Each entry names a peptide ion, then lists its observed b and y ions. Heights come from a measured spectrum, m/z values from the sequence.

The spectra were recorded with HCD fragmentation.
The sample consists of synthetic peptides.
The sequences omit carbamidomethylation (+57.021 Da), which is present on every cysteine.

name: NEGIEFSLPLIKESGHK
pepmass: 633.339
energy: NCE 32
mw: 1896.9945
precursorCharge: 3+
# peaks
1. 147.113:8.0 y1
2. 244.093:74.0 b2
3. 284.172:2.0 y2
4. 301.114:41.0 b3
5. 341.193:2.0 y3
6. 414.198:7.0 b4
7. 428.225:8.0 y4
8. 456.269:2.0 y8^2
9. 504.795:50.0 y9^2
10. 543.241:2.0 b5
11. 557.268:12.0 y5
12. 561.338:10.0 y10^2
13. 604.854:16.0 y11^2
14. 678.388:34.0 y12^2
15. 685.363:20.0 y6
16. 742.909:48.0 y13^2
17. 798.447:13.0 y7
18. 799.451:13.0 y14^2
19. 827.962:34.0 y15^2
20. 892.483:1.0 y16^2
21. 911.531:6.0 y8
22. 1008.584:100.0 y9
23. 1121.668:8.0 y10
24. 1208.700:12.0 y11
25. 1355.768:4.0 y12

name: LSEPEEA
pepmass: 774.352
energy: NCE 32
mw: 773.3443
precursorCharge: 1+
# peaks
1. 201.123:5.0 b2
2. 219.098:5.0 y2
3. 348.140:6.0 y3
4. 445.193:100.0 y4
5. 556.261:4.0 b5

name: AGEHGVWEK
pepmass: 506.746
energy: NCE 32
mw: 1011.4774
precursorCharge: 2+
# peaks
1. 129.066:15.0 b2
2. 147.113:93.0 y1
3. 258.108:7.0 b3
4. 276.155:26.0 y2
5. 369.172:5.0 b7^2
6. 378.195:100.0 y6^2
7. 395.167:32.0 b4
8. 442.717:13.0 y7^2
9. 452.189:30.0 b5
10. 462.235:34.0 y3
11. 471.227:62.0 y8^2
12. 551.257:65.0 b6
13. 561.303:9.0 y4
14. 618.325:76.0 y5
15. 737.337:44.0 b7
16. 755.383:45.0 y6
17. 866.379:47.0 b8
18. 884.426:6.0 y7
19. 941.448:9.0 y8

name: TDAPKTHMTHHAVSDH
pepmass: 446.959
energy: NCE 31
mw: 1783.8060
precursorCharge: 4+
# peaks
1. 156.077:73.0 y1
2. 217.082:57.0 b2
3. 264.624:26.0 y5^2
4. 271.104:23.0 y2
5. 288.119:8.0 b3
6. 333.154:46.0 y6^2
7. 358.136:24.0 y3
8. 376.190:21.0 b7^2
9. 391.174:6.0 y10^3
10. 401.683:63.0 y7^2
11. 424.856:5.0 y11^3
12. 452.207:10.0 y8^2
13. 457.204:98.0 y4
14. 467.554:13.0 y12^3
15. 492.234:4.0 b9^2
16. 499.905:100.0 y13^3
17. 513.267:13.0 b5
18. 517.727:20.0 y9^2
19. 523.584:61.0 y14^3
20. 528.241:46.0 y5
21. 560.764:16.0 b10^2
22. 561.927:37.0 y15^3
23. 586.257:18.0 y10^2
24. 614.314:100.0 b6
25. 636.781:38.0 y11^2
26. 665.300:31.0 y6
27. 700.828:18.0 y12^2
28. 749.354:13.0 y13^2
29. 802.359:18.0 y7
30. 815.376:7.0 b15^2
31. 882.414:42.0 b8
32. 903.407:4.0 y8
33. 1034.447:5.0 y9

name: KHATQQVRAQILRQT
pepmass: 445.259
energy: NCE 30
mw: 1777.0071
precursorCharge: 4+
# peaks
1. 120.066:21.0 y1
2. 219.627:6.0 b4^2
3. 232.126:2.0 b6^3
4. 259.158:2.0 y4^2
5. 266.161:7.0 b2
6. 283.656:5.0 b5^2
7. 315.700:1.0 y5^2
8. 337.198:9.0 b3
9. 347.685:4.0 b6^2
10. 383.548:8.0 b10^3
11. 404.225:38.0 y3
12. 438.246:9.0 b4
13. 475.270:2.0 b8^2
14. 493.299:21.0 y8^2
15. 510.971:2.0 b13^3
16. 517.309:58.0 y4
17. 542.833:82.0 y9^2
18. 550.645:4.0 y14^3
19. 566.305:24.0 b5
20. 574.818:32.0 b10^2
21. 606.862:100.0 y10^2
22. 630.393:14.0 y5
23. 631.360:11.0 b11^2
24. 670.891:14.0 y11^2
25. 694.363:3.0 b6
26. 721.415:2.0 y12^2

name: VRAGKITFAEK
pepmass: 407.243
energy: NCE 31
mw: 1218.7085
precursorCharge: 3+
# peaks
1. 147.113:45.0 y1
2. 247.634:2.0 y4^2
3. 256.177:7.0 b2
4. 256.669:9.0 b5^2
5. 276.155:17.0 y2
6. 298.158:3.0 y5^2
7. 313.211:33.0 b6^2
8. 327.214:2.0 b3
9. 347.193:38.0 y3
10. 363.735:8.0 b7^2
11. 384.235:19.0 b4
12. 437.269:3.0 b8^2
13. 472.787:4.0 b9^2
14. 494.261:43.0 y4
15. 512.330:100.0 b5
16. 537.309:5.0 b10^2
17. 560.827:2.0 y10^2
18. 595.309:64.0 y5
19. 625.414:8.0 b6
20. 708.393:7.0 y6
21. 726.462:2.0 b7

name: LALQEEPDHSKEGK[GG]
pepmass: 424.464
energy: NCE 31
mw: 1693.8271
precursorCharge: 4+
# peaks
1. 185.128:97.0 b2
2. 261.156:26.0 y1
3. 298.213:9.0 b3
4. 318.177:18.0 y2
5. 337.833:2.0 y8^3
6. 400.206:28.0 y6^2
7. 426.271:6.0 b4
8. 447.220:6.0 y3
9. 457.720:8.0 y7^2
10. 504.243:4.0 y12^3
11. 506.246:100.0 y8^2
12. 555.314:5.0 b5
13. 570.768:13.0 y9^2
14. 575.315:11.0 y4
15. 635.289:49.0 y10^2
16. 699.318:29.0 y11^2
17. 755.860:3.0 y12^2
18. 799.406:18.0 y6
19. 914.433:6.0 y7
20. 1011.485:20.0 y8
21. 1140.528:3.0 y9